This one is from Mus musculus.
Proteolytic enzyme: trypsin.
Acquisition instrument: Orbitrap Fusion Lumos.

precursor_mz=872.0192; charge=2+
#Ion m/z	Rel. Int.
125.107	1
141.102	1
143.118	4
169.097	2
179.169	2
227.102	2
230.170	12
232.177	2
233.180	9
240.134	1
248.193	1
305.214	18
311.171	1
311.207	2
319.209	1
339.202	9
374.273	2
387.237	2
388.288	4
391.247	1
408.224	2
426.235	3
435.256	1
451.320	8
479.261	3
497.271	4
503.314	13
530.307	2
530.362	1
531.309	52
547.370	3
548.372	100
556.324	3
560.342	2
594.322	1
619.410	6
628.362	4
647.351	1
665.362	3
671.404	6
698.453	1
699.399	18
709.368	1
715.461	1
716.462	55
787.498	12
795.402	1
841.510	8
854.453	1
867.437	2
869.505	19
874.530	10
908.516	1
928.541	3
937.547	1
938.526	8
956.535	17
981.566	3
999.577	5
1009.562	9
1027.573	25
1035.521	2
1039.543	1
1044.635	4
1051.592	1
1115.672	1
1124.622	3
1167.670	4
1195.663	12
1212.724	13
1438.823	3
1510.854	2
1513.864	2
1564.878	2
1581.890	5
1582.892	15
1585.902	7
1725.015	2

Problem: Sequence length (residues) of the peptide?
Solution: The peptide is 11 residues long.

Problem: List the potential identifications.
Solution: [Acetyl]-PEPAK[TMTpro]SAPAPK[TMTpro]
Match confidence: confident

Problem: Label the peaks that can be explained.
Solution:
141.102: int PA-CO
169.097: int PA
227.102: int EP
240.134: int APA
305.214: cleaved tag
435.256: b5²⁺
451.320: y1
530.362: y2-H2O
548.372: y2
619.410: y3
698.453: y4-H2O
716.462: y4
787.498: y5
841.510: a5
869.505: b5
874.530: y6
928.541: a6
938.526: b6-H2O
956.535: b6
999.577: a7
1009.562: b7-H2O
1027.573: b7
1124.622: b8
1167.670: a9
1195.663: b9

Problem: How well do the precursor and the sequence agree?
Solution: We calculate m/z 872.0185, so the error is +0.8 ppm.